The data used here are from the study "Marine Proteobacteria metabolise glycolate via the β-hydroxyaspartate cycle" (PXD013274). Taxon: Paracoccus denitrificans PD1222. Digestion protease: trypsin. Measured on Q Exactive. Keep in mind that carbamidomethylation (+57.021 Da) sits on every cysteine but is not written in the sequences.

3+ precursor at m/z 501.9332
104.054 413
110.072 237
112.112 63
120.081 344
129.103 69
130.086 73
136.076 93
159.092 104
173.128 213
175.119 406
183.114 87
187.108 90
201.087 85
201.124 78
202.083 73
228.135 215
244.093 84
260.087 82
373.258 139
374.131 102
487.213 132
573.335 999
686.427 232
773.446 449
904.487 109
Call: INSGDLMSIAEVVR, very strong
Mods: none
Monoisotopic mass: 1502.7763 Da
Precursor error: +1.0 ppm
Explained intensity: 77%
Backbone bonds with an ion: 8 of 13
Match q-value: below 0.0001
Source protein: Transcriptional regulator, CarD family (Pden_1825, A1B328)
Protein positions: 102-115
Taxon: Paracoccus denitrificans
Order taken from the database: I1-N2, S3-D5, A10-E11
Ions assigned: 104.054 = M immonium, 173.128 = int. SI-CO, 175.119 = y1, 183.114 = int. SI-H2O, 201.087 = int. AE, 201.124 = int. SI, 202.083 = int. NS, 228.135 = b2, 260.087 = int. SGD, 373.258 = y3, 374.131 = int. NSGD, 487.213 = b5, 573.335 = y5, 686.427 = y6, 773.446 = y7, 904.487 = y8